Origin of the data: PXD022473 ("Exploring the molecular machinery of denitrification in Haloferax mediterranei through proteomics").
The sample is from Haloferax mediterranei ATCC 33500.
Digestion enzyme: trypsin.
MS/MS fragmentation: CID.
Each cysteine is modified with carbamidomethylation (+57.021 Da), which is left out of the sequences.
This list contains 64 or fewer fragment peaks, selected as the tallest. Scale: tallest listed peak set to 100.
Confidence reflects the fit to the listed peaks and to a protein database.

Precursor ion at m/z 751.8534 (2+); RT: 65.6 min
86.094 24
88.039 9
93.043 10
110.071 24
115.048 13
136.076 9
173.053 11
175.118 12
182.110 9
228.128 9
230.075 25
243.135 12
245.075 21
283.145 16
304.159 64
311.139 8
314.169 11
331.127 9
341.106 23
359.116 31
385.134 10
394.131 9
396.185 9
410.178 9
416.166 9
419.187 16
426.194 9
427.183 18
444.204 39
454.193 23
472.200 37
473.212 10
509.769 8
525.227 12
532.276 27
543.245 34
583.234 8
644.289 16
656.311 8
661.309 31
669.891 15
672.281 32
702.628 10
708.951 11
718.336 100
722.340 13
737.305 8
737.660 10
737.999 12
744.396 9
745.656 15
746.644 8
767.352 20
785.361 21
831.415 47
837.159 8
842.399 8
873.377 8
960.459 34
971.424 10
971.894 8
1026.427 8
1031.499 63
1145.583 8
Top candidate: GGDELAELGELDER, very strong
Modifications: none
Formula: C61H99N17O27
Precursor mass error: +1.7 ppm
Intensity explained: 69%
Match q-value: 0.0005
Protein: Uncharacterized protein (HFX_2772, I3R888)
Location: 82-95
Taxon: Haloferax mediterranei
Measured neutral mass: 1501.692 Da
Explained peaks:
86.094 24 immonium L/I
88.039 9 immonium D
93.043 10 unknown
110.071 24 unknown
115.048 13 b2
136.076 9 unknown
173.053 11 unknown
175.118 12 y1
182.110 9 unknown
228.128 9 unknown
230.075 25 b3
243.135 12 internal EL
245.075 21 internal DE
283.145 16 unknown
304.159 64 y2
311.139 8 unknown
314.169 11 internal ELA
331.127 9 unknown
341.106 23 b4-H2O
359.116 31 b4
385.134 10 unknown
394.131 9 unknown
396.185 9 unknown
410.178 9 unknown
416.166 9 unknown
419.187 16 y3
426.194 9 unknown
427.183 18 unknown
444.204 39 a5
454.193 23 b5-H2O
472.200 37 b5
473.212 10 unknown
509.769 8 unknown
525.227 12 b6-H2O
532.276 27 y4
543.245 34 b6
583.234 8 unknown
644.289 16 y5-NH3
656.311 8 unknown
661.309 31 y5
669.891 15 unknown
672.281 32 b7
702.628 10 unknown
708.951 11 unknown
718.336 100 y6
722.340 13 unknown
737.305 8 unknown
737.660 10 unknown
737.999 12 unknown
744.396 9 unknown
745.656 15 unknown
746.644 8 unknown
767.352 20 b8-H2O
785.361 21 b8
831.415 47 y7
837.159 8 unknown
842.399 8 b9
873.377 8 unknown
960.459 34 y8
971.424 10 b10
971.894 8 unknown
1026.427 8 unknown
1031.499 63 y9
1145.583 8 unknown